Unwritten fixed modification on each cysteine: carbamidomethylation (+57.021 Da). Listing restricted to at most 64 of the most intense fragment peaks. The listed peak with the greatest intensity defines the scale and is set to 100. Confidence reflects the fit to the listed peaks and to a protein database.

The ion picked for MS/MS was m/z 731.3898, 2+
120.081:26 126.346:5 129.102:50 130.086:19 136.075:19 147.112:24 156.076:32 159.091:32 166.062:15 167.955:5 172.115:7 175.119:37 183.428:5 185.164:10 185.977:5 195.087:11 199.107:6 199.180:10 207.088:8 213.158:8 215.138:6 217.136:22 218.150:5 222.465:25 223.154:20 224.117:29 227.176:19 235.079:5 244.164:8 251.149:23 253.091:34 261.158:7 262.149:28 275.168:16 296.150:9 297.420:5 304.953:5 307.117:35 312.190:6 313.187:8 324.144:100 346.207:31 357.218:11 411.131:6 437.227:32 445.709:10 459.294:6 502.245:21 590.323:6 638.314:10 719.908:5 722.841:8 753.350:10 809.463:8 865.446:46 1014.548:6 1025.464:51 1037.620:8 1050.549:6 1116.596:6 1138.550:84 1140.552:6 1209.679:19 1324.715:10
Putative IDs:
  HN[+0.9840]ATSLQHLLAGAK | 99%
Share of listed intensity explained: 24% | Protein match: N-alpha-acetyltransferase 16, NatA auxiliary subunit (Naa16, Q9DBB4) | Protein positions: 756-769 | Species: Mus musculus | Precursor neutral mass: 1460.765 Da | Order not fixed by the main ion series: A3-T4, S5-Q7
Interpreted peaks: 129.102 y1-H2O; 130.086 y1-NH3; 147.112 y1; 218.150 y2; 235.079 b2-H2O; 253.091 b2; 275.168 y3; 346.207 y4; 445.709 b8^2+; 459.294 y5; 502.245 b9^2+; 753.350 b7; 1037.620 y10; 1116.596 b10; 1209.679 y12; 1324.715 y13

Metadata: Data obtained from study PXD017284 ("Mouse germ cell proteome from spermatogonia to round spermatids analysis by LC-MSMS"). Organism: Mus musculus. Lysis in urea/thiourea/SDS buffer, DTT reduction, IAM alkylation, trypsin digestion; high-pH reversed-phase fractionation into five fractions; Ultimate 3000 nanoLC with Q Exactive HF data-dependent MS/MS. Conditions of this sample: material: male germ cells; fraction: fraction 4. Proteolysis was carried out with trypsin. The mass spectrometer used was Q Exactive HF, with HCD as the fragmentation method.